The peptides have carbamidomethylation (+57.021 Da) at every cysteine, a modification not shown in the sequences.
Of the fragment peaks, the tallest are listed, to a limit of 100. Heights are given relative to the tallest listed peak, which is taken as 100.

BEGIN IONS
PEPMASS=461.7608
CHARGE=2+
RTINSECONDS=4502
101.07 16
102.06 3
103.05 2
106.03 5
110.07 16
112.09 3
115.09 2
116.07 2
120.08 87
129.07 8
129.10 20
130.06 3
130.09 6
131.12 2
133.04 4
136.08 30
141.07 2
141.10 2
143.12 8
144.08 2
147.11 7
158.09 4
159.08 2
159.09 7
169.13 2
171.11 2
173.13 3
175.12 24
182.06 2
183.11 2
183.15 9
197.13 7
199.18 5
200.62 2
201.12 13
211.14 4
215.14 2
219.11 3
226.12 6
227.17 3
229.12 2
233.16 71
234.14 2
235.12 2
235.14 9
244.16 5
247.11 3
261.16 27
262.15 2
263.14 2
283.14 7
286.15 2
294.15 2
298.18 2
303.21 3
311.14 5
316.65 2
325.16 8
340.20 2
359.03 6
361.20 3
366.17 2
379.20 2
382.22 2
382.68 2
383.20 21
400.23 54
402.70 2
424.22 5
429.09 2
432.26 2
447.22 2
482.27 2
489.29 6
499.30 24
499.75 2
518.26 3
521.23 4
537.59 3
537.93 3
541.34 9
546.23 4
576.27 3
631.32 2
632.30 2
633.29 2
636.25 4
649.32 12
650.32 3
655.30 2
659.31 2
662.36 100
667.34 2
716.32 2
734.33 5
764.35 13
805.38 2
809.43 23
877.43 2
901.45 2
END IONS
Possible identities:
1. LFYVPQR | confident, 98%
Elemental formula: C45H67N11O10
Calculated monoisotopic mass: 921.5072 Da
Precursor mass error: -0.2 ppm
Protein match: ATP-binding cassette sub-family D member 3 (Abcd3, P55096)
Position in protein: 505-511
Protein's organism: Mus musculus
Measured neutral mass: 921.507 Da
Order taken from the database: P5-Q6
Ions assigned: 101.07 [imm Q], 112.09 [imm R-NH3], 120.08 [imm F], 136.08 [imm Y], 158.09 [y1-NH3], 169.13 [internal VP-CO], 175.12 [y1], 197.13 [internal VP], 226.12 [internal PQ], 233.16 [a2], 235.14 [internal YV-CO], 261.16 [b2], 263.14 [internal YV], 283.14 [internal FY-CO], 286.15 [y2-NH3], 311.14 [internal FY], 382.22 [y3-H2O], 383.20 [y3-NH3], 400.23 [y3], 424.22 [b3], 482.27 [y4-NH3], 499.30 [y4], 662.36 [y5], 809.43 [y6]

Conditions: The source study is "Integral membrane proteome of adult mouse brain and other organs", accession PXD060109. Species sampled: Mus musculus. Sample details: genotype: wild type; material: kidney; extract: integral membrane fraction (carbonate-extracted); time: adult. Protein cleavage by trypsin.